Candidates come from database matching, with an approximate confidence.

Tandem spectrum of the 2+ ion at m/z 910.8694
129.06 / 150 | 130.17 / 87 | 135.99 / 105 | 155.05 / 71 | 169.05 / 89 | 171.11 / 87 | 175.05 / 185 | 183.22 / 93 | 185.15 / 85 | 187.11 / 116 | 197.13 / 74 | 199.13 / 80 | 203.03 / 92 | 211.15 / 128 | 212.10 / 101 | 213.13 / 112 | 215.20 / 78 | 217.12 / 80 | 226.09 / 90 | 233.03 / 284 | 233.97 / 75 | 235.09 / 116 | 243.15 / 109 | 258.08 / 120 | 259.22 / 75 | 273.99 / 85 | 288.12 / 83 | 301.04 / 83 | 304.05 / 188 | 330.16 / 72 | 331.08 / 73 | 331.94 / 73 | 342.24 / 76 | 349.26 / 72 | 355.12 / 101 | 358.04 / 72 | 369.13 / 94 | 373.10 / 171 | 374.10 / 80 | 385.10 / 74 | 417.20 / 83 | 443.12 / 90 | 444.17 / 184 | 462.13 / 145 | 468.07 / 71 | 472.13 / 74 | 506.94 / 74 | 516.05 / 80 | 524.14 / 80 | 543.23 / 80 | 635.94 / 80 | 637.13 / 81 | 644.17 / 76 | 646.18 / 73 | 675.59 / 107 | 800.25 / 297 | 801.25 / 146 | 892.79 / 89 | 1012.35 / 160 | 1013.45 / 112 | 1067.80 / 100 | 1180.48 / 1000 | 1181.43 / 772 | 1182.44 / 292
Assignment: CEAS(ph)AVPAPDFEWYR (99%)
Mods: phosphorylation on S4
Calculated mass: 1819.7277 Da
Mass error: -1.9 ppm
Bonds covered: 6 of 14
Organism: Rattus norvegicus
Measured neutral mass: 1819.724 Da
Peak labels:
ion	m/z
immonium Y	135.99
y1	175.05
b2	233.03
b3	304.05
b4-H3PO4	373.10
a4	443.12
b5-H3PO4	444.17
y7^2	506.94
y3 or b5-H2O	524.14
b6-H3PO4	543.23
y5	800.25
y5 iso1	801.25
y7	1012.35
y7 iso1	1013.45
y9	1180.48
y9 iso1	1181.43

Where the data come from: Sample: Rattus norvegicus. The sample: strain: Sprague Dawley; material: ventral tegmental area tissue; extract: RIPA lysate, SDS-PAGE in-gel trypsin digest. Spectrometer: Orbitrap Fusion Lumos. The fragment scans are low resolution (about ±0.5 m/z).